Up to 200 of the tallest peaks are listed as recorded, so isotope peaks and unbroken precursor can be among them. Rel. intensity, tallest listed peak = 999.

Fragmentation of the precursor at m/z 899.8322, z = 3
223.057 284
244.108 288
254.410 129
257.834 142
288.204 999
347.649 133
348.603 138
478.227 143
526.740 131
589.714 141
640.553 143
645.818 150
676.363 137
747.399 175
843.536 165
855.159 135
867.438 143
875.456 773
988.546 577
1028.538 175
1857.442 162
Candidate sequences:
1. IKFEILVPDAQLDQVIQAVVESSR (prob. 90%)
Modified residues: none
Calculated mass: 2696.4749 Da
Cleavages seen: 6 of 23
Species: Nitrososphaera viennensis
Order not fixed by the main ion series: I1-V7, P8-V15, E21-R24
Interpreted peaks: y4 at 478.227, y6 at 676.363, y7 at 747.399, b7 at 843.536, y8 at 875.456, y9 at 988.546

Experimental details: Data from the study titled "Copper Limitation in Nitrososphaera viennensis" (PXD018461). Species sampled: Nitrososphaera viennensis EN76. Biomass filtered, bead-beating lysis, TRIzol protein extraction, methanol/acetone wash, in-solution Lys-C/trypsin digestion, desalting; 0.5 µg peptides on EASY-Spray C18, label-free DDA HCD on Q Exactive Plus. Recorded for this sample: strain: EN76; material: cells; treatment: copper limitation (TETA chelator); time: 13 days; extract: TRIzol protein extract. Protein digestion was performed with trypsin. Which instrument? Q Exactive Plus. Charge deconvolution was applied to those fragments whose charge was readable.